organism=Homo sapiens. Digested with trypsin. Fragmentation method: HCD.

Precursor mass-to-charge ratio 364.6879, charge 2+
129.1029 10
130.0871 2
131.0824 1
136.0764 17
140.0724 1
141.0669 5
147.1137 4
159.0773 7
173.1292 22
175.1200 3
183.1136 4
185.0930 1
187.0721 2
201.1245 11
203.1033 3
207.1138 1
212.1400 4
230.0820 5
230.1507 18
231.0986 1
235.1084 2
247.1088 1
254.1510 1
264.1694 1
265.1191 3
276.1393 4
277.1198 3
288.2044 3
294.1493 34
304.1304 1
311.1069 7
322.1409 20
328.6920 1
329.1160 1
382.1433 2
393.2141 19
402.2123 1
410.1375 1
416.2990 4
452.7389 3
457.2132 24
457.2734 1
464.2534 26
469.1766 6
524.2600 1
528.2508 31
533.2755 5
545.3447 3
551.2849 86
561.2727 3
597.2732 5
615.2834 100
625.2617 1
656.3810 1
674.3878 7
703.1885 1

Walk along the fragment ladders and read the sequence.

Precursor m/z 364.6879 at 2+ works out to 727.361 Da neutral mass.

y series, C-terminal residue first, counted from water plus a proton (19.018):
y1 147.1137: +128.0959 = K
y2 294.1493: +147.0356 = M(+15.99)
y3 457.2132: +163.0639 = Y
y4 528.2508: +71.0376 = A
y5 615.2834: +87.0326 = S
Remainder from the last y ion to MH+: 113.09 = L/I

Record: peptide ISAYM(+15.99)K, matched; mass 727.357 Da, calculated. Note that the steps do not separate L from I.

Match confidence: secure, 99%
Labelled peaks: 129.10 y1-H2O, 130.09 y1-NH3, 131.08 internal-SA-CO, 136.08 imm Y, 141.07 internal-SA-H2O, 147.11 y1, 159.08 internal-SA, 173.13 a2, 183.11 b2-H2O, 201.12 b2, 207.11 internal-AY-CO, 230.15 y2-CH4SO, 235.11 internal-AY, 254.15 b3-H2O, 276.14 y2-H2O, 277.12 y2-NH3, 294.15 y2, 304.13 internal-SAY-H2O, 311.11 internal-YM(+15.99), 322.14 internal-SAY, 382.14 internal-AYM(+15.99), 393.21 y3-CH4SO, 457.21 y3, 464.25 y4-CH4SO, 469.18 internal-SAYM(+15.99), 528.25 y4, 551.28 y5-CH4SO, 597.27 y5-H2O, 615.28 y5